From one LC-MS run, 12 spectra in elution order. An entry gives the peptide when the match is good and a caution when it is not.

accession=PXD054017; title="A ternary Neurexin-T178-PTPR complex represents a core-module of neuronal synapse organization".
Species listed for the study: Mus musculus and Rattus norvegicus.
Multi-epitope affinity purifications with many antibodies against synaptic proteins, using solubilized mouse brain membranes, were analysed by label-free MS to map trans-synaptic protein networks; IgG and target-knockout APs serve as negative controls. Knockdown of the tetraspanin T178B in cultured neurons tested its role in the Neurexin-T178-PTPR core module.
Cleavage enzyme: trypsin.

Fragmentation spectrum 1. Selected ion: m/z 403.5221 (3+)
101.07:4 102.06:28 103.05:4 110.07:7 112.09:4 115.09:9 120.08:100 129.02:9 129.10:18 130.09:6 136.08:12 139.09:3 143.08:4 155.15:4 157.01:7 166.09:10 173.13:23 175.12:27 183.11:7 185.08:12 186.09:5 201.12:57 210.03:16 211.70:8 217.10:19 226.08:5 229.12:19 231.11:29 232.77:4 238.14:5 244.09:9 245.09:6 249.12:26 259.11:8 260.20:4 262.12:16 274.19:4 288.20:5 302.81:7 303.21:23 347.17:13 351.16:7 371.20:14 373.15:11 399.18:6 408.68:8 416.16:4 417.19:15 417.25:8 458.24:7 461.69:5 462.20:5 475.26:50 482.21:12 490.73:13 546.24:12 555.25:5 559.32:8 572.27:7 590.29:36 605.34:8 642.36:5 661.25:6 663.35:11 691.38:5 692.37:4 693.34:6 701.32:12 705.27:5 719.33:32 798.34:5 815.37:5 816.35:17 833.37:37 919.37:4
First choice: VEFNEDGDRK
ID confidence: 99%
Molecular formula: C50H77N15O20
Fragment assignments: {"303.21": "y_2", "475.26": "y_4", "238.14": "y_4++", "590.29": "y_5", "719.33": "y_6", "833.37": "y_7", "417.19": "y_7++", "490.73": "y_8++", "555.25": "y_9++", "229.12": "b_2", "129.10": "y_1-H2O", "130.09": "y_1-NH3", "458.24": "y_4-NH3", "572.27": "y_5-H2O", "701.32": "y_6-H2O", "351.16": "y_6-H2O++", "815.37": "y_7-H2O", "816.35": "y_7-NH3", "408.68": "y_7-NH3++", "482.21": "y_8-NH3++", "546.24": "y_9-H2O++", "201.12": "a_2", "226.08": "internal-NE-H2O", "244.09": "internal-NE", "262.12": "internal-FN", "102.06": "Imm-E", "112.09": "Imm-R-NH3", "120.08": "Imm-F"}

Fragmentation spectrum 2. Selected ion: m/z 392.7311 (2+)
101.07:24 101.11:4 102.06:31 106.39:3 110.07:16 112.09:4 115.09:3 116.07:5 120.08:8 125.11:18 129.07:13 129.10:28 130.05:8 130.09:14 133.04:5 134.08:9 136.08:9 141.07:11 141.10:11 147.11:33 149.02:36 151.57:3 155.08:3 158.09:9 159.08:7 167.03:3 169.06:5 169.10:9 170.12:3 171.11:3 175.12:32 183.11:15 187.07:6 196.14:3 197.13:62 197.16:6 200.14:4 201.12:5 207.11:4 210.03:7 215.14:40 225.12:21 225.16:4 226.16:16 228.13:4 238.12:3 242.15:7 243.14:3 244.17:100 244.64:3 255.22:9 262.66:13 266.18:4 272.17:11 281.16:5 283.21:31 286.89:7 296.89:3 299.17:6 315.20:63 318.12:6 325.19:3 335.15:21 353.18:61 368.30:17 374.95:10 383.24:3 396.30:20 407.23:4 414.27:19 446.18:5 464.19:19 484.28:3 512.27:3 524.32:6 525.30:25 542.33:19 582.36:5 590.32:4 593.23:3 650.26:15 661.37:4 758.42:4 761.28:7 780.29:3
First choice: ELQVAPK
ID confidence: 98%
Molecular formula: C35H61N9O11
Fragment assignments: {"147.11": "y_1", "244.17": "y_2", "315.20": "y_3", "414.27": "y_4", "542.33": "y_5", "243.14": "b_2", "129.10": "y_1-H2O", "130.09": "y_1-NH3", "226.16": "y_2-H2O", "525.30": "y_5-NH3", "225.12": "b_2-H2O", "353.18": "b_3-H2O", "102.06": "a_1", "215.14": "a_2", "299.17": "internal-QVA", "101.07": "Imm-Q", "101.11": "Imm-K"}

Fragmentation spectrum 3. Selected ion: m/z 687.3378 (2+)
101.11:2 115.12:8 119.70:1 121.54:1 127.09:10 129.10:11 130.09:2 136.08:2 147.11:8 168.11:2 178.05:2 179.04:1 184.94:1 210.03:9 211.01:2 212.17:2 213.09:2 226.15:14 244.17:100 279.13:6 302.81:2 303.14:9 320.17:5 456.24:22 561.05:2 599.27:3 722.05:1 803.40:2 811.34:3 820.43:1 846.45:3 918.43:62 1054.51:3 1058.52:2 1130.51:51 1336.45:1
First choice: YRPLGSEDPDPK
ID confidence: 90%
Molecular formula: C60H92N16O21
Fragment assignments: {"147.11": "y_1", "244.17": "y_2", "456.24": "y_4", "1054.51": "y_10", "320.17": "b_2", "803.40": "b_7", "918.43": "b_8", "1130.51": "b_10", "129.10": "y_1-H2O", "130.09": "y_1-NH3", "226.15": "y_2-H2O", "303.14": "b_2-NH3", "213.09": "internal-DP", "599.27": "internal-PLGSED", "101.11": "Imm-K", "136.08": "Imm-Y"}

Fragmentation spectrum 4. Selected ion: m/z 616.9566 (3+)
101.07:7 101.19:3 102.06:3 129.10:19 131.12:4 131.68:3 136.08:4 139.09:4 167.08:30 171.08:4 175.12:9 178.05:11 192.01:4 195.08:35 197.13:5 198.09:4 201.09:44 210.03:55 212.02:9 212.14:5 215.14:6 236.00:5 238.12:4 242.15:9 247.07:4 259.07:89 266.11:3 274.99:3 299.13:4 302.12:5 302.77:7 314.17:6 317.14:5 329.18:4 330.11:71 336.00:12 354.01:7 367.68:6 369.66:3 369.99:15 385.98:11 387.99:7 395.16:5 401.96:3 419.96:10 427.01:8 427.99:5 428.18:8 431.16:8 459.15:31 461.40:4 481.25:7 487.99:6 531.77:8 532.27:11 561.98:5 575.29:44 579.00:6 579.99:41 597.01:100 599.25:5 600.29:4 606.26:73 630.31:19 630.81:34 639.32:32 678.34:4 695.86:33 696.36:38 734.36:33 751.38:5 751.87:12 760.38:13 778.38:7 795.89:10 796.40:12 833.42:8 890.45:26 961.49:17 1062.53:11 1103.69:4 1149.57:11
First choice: [Gln->pyro-Glu]-QM[Oxidation]AEIQSTAGVKPSC[Carbamidomethyl]SR
ID confidence: 99%
Molecular formula: C74H125N23O28S2
Fragment assignments: {"175.12": "y_1", "606.26": "y_5", "734.36": "y_6", "367.68": "y_6++", "833.42": "y_7", "890.45": "y_8", "961.49": "y_9", "481.25": "y_9++", "1062.53": "y_10", "531.77": "y_10++", "1149.57": "y_11", "575.29": "y_11++", "639.32": "y_12++", "695.86": "y_13++", "760.38": "y_14++", "795.89": "y_15++", "259.07": "b_2", "330.11": "b_3", "459.15": "b_4", "630.31": "y_12-H2O++", "630.81": "y_12-NH3++", "751.38": "y_14-H2O++", "751.87": "y_14-NH3++", "195.08": "b_2-CH4SO", "266.11": "b_3-CH4SO", "395.16": "b_4-CH4SO", "302.12": "a_3", "431.16": "a_4", "201.09": "internal-AE", "242.15": "internal-IQ", "299.13": "internal-QST-H2O", "314.17": "internal-AEI", "317.14": "internal-QST", "329.18": "internal-IQS", "101.07": "Imm-Q", "102.06": "Imm-E", "532.27": "y_10++ iso1", "696.36": "y_13++ iso1", "796.40": "y_15++ iso1"}

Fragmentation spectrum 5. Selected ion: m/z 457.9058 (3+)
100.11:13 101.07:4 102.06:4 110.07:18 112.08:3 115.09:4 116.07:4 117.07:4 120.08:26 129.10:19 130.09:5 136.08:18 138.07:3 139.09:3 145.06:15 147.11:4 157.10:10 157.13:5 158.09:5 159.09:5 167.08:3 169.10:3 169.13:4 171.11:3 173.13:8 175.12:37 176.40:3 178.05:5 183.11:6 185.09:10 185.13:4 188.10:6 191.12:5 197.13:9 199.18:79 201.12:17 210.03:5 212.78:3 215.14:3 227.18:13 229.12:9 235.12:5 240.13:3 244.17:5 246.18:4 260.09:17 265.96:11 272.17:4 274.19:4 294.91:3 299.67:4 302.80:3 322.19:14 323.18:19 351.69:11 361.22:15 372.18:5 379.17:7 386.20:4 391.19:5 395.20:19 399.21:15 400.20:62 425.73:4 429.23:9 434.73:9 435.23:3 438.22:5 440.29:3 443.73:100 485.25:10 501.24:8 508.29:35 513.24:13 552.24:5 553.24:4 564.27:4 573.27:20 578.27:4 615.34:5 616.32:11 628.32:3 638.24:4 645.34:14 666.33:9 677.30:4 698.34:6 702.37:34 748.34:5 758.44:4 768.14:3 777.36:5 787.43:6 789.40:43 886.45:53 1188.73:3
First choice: IISGDPSGHFSVR
ID confidence: 99%
Molecular formula: C60H94N18O19
Fragment assignments: {"175.12": "y_1", "274.19": "y_2", "361.22": "y_3", "508.29": "y_4", "645.34": "y_5", "702.37": "y_6", "351.69": "y_6++", "789.40": "y_7", "395.20": "y_7++", "886.45": "y_8", "443.73": "y_8++", "501.24": "y_9++", "573.27": "y_11++", "227.18": "b_2", "158.09": "y_1-NH3", "628.32": "y_5-NH3", "386.20": "y_7-H2O++", "434.73": "y_8-H2O++", "564.27": "y_11-H2O++", "199.18": "a_2", "117.07": "internal-SG-CO", "145.06": "internal-SG", "157.10": "internal-PS-CO", "167.08": "internal-PS-H2O", "173.13": "internal-IS-CO", "183.11": "internal-IS-H2O", "185.09": "internal-PS", "201.12": "internal-IS", "260.09": "internal-SGD", "379.17": "internal-PSGH", "110.07": "Imm-H", "120.08": "Imm-F"}

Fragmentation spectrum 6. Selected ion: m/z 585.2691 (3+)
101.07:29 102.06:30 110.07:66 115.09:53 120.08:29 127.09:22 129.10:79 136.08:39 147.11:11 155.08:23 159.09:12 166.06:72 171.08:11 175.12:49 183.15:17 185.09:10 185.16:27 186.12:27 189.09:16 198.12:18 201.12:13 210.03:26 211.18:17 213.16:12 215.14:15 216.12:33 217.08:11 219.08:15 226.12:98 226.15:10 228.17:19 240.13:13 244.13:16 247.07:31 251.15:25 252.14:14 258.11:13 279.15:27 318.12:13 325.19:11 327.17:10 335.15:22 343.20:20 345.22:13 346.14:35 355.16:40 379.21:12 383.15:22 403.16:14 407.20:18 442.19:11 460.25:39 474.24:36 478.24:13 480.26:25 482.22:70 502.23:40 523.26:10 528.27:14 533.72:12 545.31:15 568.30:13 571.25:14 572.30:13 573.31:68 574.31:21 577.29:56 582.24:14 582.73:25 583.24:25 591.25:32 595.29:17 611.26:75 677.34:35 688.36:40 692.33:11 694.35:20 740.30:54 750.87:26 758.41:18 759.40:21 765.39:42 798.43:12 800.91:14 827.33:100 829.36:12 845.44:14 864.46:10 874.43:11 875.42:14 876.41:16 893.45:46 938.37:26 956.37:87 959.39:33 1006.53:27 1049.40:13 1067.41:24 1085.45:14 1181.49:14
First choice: VKDMVPQESEEFC[Carbamidomethyl]R
ID confidence: 99%
Molecular formula: C73H116N20O26S2
Fragment assignments: {"175.12": "y_1", "335.15": "y_2", "482.22": "y_3", "611.26": "y_4", "740.30": "y_5", "827.33": "y_6", "956.37": "y_7", "1181.49": "y_9", "591.25": "y_9++", "228.17": "b_2", "343.20": "b_3", "474.24": "b_4", "573.31": "b_5", "798.43": "b_7", "318.12": "y_2-NH3", "938.37": "y_7-H2O", "1067.41": "y_8-NH3", "533.72": "y_8-H2O++", "582.24": "y_9-H2O++", "582.73": "y_9-NH3++", "325.19": "b_3-H2O", "327.17": "b_6-NH3++", "545.31": "a_5", "346.14": "internal-DMV", "355.16": "internal-PQE", "442.19": "internal-PQES", "101.07": "Imm-Q", "102.06": "Imm-E", "120.08": "Imm-F", "583.24": "y_9-NH3++ iso1"}

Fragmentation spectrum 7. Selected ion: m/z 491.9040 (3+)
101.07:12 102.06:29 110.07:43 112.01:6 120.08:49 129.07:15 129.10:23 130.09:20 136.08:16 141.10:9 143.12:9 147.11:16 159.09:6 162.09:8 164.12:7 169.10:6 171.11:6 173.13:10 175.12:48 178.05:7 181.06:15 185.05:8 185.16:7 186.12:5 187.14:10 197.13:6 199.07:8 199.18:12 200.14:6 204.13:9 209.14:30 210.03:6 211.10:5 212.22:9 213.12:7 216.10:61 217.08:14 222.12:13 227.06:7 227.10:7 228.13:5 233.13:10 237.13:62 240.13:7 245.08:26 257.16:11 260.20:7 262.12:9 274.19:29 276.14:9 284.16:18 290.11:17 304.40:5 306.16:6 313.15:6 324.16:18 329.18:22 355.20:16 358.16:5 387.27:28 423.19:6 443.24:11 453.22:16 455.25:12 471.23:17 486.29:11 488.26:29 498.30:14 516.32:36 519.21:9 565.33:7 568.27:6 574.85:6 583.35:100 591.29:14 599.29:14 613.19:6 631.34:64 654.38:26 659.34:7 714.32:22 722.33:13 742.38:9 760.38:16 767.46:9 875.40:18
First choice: HVSFQDEDEIVR
ID confidence: 99%
Molecular formula: C63H96N18O23
Fragment assignments: {"175.12": "y_1", "274.19": "y_2", "387.27": "y_3", "516.32": "y_4", "631.34": "y_5", "760.38": "y_6", "875.40": "y_7", "237.13": "b_2", "324.16": "b_3", "471.23": "b_4", "599.29": "b_5", "714.32": "b_6", "257.16": "y_2-NH3", "498.30": "y_4-H2O", "742.38": "y_6-H2O", "306.16": "b_3-H2O", "453.22": "b_4-H2O", "209.14": "a_2", "443.24": "a_4", "358.16": "internal-DEI", "101.07": "Imm-Q", "102.06": "Imm-E", "110.07": "Imm-H", "120.08": "Imm-F"}

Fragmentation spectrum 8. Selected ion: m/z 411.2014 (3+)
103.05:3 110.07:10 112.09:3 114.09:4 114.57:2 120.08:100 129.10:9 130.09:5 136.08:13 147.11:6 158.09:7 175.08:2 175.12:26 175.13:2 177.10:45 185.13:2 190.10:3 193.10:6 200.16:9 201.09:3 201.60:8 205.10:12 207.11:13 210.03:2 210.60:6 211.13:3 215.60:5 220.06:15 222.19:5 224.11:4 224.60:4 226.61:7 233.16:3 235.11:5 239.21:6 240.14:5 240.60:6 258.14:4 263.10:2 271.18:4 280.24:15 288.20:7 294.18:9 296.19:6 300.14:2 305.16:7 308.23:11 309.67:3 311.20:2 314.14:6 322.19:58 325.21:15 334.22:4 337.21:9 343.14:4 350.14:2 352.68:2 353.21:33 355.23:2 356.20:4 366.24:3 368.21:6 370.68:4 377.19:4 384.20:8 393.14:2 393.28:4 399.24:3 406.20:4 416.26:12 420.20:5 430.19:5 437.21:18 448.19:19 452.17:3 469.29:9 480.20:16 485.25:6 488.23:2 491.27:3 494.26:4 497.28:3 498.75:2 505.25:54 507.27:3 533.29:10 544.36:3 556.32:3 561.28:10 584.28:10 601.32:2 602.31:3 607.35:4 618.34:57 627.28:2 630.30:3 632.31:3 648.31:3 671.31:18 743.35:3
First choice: RM[Oxidation]GSISFDFR
ID confidence: 99%
Molecular formula: C53H82N16O16S
Fragment assignments: {"175.12": "y_1", "322.19": "y_2", "437.21": "y_3", "584.28": "y_4", "671.31": "y_5", "448.19": "b_4", "224.60": "b_4++", "561.28": "b_5", "648.31": "b_6", "158.09": "y_1-NH3", "305.16": "y_2-NH3", "240.14": "b_2-CH4SO", "384.20": "b_4-CH4SO", "430.19": "b_4-H2O", "215.60": "b_4-H2O++", "497.28": "b_5-CH4SO", "630.30": "b_6-H2O", "420.20": "a_4", "533.29": "a_5", "258.14": "internal-GSI", "350.14": "internal-SFD", "112.09": "Imm-R-NH3", "120.08": "Imm-F"}
Looks chimeric with: GYRPQFYFR (3+), giving b_3 377.19, y_3 485.25, b_5 602.31, y_4 632.31

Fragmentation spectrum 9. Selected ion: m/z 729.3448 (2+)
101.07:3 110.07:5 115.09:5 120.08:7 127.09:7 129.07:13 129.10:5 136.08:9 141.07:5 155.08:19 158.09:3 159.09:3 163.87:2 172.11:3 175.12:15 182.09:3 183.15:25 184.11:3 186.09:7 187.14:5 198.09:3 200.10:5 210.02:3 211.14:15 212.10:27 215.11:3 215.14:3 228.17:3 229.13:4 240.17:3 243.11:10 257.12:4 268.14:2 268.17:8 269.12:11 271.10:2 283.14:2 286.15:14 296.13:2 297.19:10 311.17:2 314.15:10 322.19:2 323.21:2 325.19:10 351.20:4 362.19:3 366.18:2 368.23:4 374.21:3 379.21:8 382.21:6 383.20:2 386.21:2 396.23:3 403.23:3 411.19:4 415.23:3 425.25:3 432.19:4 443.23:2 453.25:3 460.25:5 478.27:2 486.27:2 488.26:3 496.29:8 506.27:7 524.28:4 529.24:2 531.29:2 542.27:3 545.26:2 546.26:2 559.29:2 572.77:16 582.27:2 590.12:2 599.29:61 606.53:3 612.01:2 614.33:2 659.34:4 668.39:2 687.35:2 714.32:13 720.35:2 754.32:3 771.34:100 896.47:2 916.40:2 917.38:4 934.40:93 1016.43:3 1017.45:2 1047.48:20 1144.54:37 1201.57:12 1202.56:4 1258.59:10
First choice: AGAGGPLYGDGYGFR
ID confidence: 99%
Molecular formula: C66H92N18O20
Fragment assignments: {"175.12": "y_1", "322.19": "y_2", "379.21": "y_3", "542.27": "y_4", "599.29": "y_5", "714.32": "y_6", "771.34": "y_7", "934.40": "y_8", "1047.48": "y_9", "1144.54": "y_10", "572.77": "y_10++", "1201.57": "y_11", "1258.59": "y_12", "129.07": "b_2", "200.10": "b_3", "257.12": "b_4", "314.15": "b_5", "411.19": "b_6", "524.28": "b_7", "687.35": "b_8", "158.09": "y_1-NH3", "362.19": "y_3-NH3", "582.27": "y_5-NH3", "754.32": "y_7-NH3", "917.38": "y_8-NH3", "182.09": "b_3-H2O", "296.13": "b_5-H2O", "506.27": "b_7-H2O", "101.07": "a_2", "172.11": "a_3", "229.13": "a_4", "286.15": "a_5", "496.29": "a_7", "127.09": "internal-GP-CO", "155.08": "internal-GP", "183.15": "internal-PL-CO", "186.09": "internal-GAG", "211.14": "internal-PL", "212.10": "internal-GGP", "243.11": "internal-GAGG", "268.17": "internal-GPL", "283.14": "internal-AGGP", "325.19": "internal-GGPL", "374.21": "internal-PLY", "120.08": "Imm-F", "136.08": "Imm-Y"}

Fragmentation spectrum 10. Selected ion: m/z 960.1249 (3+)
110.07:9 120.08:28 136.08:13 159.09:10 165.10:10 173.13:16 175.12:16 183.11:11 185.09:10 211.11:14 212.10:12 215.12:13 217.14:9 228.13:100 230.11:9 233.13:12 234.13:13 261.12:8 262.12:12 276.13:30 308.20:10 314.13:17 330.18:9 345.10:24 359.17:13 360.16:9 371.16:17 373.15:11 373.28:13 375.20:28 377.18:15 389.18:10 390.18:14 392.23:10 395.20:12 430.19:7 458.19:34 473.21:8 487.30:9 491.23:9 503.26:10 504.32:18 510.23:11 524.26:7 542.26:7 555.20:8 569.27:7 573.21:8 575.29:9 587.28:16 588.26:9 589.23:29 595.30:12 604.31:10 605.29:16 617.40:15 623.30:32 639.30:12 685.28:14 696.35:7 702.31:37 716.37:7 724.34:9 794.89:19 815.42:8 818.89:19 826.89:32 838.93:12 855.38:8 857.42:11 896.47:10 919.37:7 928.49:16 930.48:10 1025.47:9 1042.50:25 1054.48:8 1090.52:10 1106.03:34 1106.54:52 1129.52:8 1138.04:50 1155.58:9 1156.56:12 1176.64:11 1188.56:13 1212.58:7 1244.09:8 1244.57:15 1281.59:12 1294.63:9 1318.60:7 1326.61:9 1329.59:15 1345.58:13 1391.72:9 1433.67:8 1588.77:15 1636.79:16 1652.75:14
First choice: INFQTPGMLSHPPIPITDMAEHM[Oxidation]ER
ID confidence: 75%
Runners-up: INFQTPGMLSHPPIPITDM[Oxidation]AEHMER (prob. 10%)
The site of the modification is ambiguous.
Fragment assignments, assuming the first: {"175.12": "y_1", "588.26": "y_4", "919.37": "y_7", "1345.58": "y_11", "1652.75": "y_14", "826.89": "y_14++", "1138.04": "y_20++", "1188.56": "y_21++", "228.13": "b_2", "375.20": "b_3", "503.26": "b_4", "604.31": "b_5", "524.26": "y_4-CH4SO", "724.34": "y_6-CH4SO", "855.38": "y_7-CH4SO", "1281.59": "y_11-CH4SO", "1588.77": "y_14-CH4SO", "794.89": "y_14-CH4SO++", "1106.03": "y_20-CH4SO++", "1129.52": "y_20-NH3++", "1156.56": "y_21-CH4SO++", "1244.09": "y_22-NH3++", "211.11": "b_2-NH3", "587.28": "b_5-NH3", "605.29": "b_11-NH3++", "308.20": "internal-PPI", "359.17": "internal-FQT-H2O", "377.18": "internal-FQT", "390.18": "internal-NFQ", "491.23": "internal-NFQT", "623.30": "internal-PGMLSH", "110.07": "Imm-H", "120.08": "Imm-F", "1106.54": "y_20-CH4SO++ iso1"}

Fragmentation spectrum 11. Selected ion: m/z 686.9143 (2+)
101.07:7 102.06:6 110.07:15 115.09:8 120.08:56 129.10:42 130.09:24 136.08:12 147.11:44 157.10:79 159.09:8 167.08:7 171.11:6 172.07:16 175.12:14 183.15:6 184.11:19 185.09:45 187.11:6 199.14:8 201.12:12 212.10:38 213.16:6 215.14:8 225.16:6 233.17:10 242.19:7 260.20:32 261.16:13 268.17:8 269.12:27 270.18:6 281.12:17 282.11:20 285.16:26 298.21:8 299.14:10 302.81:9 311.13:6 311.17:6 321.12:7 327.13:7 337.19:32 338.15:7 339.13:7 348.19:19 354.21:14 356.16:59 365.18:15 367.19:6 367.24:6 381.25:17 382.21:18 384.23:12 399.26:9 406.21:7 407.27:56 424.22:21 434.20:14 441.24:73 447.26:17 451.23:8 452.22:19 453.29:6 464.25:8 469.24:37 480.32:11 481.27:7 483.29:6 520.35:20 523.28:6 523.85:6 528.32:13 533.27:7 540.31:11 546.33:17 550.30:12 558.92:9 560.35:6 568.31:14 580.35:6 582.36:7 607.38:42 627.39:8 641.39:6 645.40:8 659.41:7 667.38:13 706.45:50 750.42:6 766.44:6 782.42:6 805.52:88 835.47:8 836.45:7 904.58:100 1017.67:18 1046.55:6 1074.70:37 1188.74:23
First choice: SPNGLVVVSIFIK
ID confidence: 99%
Molecular formula: C65H109N15O17
Fragment assignments: {"147.11": "y_1", "260.20": "y_2", "407.27": "y_3", "520.35": "y_4", "607.38": "y_5", "706.45": "y_6", "805.52": "y_7", "904.58": "y_8", "1017.67": "y_9", "1074.70": "y_10", "1188.74": "y_11", "185.09": "b_2", "299.14": "b_3", "356.16": "b_4", "469.24": "b_5", "568.31": "b_6", "667.38": "b_7", "766.44": "b_8", "129.10": "y_1-H2O", "130.09": "y_1-NH3", "242.19": "y_2-H2O", "167.08": "b_2-H2O", "281.12": "b_3-H2O", "282.11": "b_3-NH3", "338.15": "b_4-H2O", "339.13": "b_4-NH3", "451.23": "b_5-H2O", "452.22": "b_5-NH3", "550.30": "b_6-H2O", "835.47": "b_9-H2O", "836.45": "b_9-NH3", "157.10": "a_2", "441.24": "a_5", "540.31": "a_6", "171.11": "internal-GL", "172.07": "internal-NG", "184.11": "internal-PN-CO", "187.11": "internal-VS", "199.14": "internal-VV", "201.12": "internal-SI", "212.10": "internal-PN", "213.16": "internal-LV", "233.17": "internal-IF-CO", "261.16": "internal-IF", "269.12": "internal-PNG", "270.18": "internal-GLV", "285.16": "internal-NGL", "298.21": "internal-VVV", "348.19": "internal-SIF", "382.21": "internal-PNGL", "384.23": "internal-NGLV", "399.26": "internal-VVSI", "447.26": "internal-VSIF", "481.27": "internal-PNGLV", "580.35": "internal-PNGLVV", "120.08": "Imm-F"}

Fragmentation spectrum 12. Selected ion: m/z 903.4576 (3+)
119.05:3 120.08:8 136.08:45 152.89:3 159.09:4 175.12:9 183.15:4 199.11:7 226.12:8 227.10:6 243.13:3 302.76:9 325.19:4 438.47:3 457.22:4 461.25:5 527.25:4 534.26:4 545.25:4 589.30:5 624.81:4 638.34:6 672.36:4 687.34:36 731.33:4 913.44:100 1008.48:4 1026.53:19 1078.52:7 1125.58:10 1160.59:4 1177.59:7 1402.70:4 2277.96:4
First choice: ASGTDLWYLAVAATYVLPEPETANR
ID confidence: 90%
Molecular formula: C123H186N30O39
Fragment assignments: {"175.12": "y_1", "461.25": "y_4", "687.34": "y_6", "913.44": "y_8", "457.22": "y_8++", "1026.53": "y_9", "1125.58": "y_10", "545.25": "b_6", "731.33": "b_7", "1078.52": "b_10", "1177.59": "b_11", "527.25": "b_6-H2O", "1402.70": "b_14-H2O", "199.11": "internal-PE-CO", "227.10": "internal-PE", "136.08": "Imm-Y", "159.09": "Imm-W"}